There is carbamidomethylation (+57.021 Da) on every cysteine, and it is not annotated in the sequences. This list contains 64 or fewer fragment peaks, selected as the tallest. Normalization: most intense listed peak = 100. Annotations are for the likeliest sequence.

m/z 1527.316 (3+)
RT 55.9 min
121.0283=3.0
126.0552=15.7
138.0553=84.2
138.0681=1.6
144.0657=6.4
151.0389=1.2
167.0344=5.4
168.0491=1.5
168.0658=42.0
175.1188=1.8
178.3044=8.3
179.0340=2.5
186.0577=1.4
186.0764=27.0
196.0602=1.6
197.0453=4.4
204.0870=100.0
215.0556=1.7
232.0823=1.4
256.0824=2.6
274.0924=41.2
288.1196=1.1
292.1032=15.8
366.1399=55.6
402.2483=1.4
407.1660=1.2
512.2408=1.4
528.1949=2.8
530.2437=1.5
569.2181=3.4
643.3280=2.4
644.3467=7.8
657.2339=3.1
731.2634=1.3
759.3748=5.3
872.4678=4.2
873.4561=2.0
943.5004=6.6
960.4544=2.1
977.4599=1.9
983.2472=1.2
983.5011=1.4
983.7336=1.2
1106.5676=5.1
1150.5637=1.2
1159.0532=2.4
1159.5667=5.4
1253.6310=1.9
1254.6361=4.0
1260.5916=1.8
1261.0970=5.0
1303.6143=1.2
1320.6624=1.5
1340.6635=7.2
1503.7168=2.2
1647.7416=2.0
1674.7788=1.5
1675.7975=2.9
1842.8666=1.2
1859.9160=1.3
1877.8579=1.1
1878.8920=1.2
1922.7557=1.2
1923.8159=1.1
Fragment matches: HexNAc fragment = 138.0553, HexNAc fragment = 144.0657, HexNAc-2H2O = 168.0658, y1 = 175.1188, HexNAc-H2O = 186.0764, HexNAc = 204.0870, NeuAc-H2O = 274.0924, b3 = 288.1196, NeuAc = 292.1032, HexHexNAc = 366.1399, y3 = 402.2483, b5-H2O = 512.2408, Hex2HexNAc = 528.1949, b5 = 530.2437, b6 = 643.3280, y5 = 644.3467, HexHexNAcNeuAc = 657.2339, y6 = 759.3748, y7 = 872.4678, y8 = 943.5004, b9 = 977.4599, y9 = 1106.5676, Y0++ = 1159.0532, y10 = 1253.6310, Y1++ = 1260.5916, Y1++ isotope = 1261.0970, y11 = 1340.6635, y12 = 1503.7168, y14 = 1674.7788
Top hit: GETLEIGNYSFYALDNQNLR plus an N-glycan near 2263 Da; its composition is open - strong, 90%

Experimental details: Taxon: Homo sapiens. Recorded for this sample: strain: HepG2; material: cells; genotype: ectopic expression of FLAG-tagged insulin receptor; extract: anti-FLAG immunoprecipitation of insulin receptor, on-bead trypsin digest. Proteolytic enzyme: trypsin. For these measurements the instrument was Orbitrap Fusion Lumos and fragmentation was done by HCD.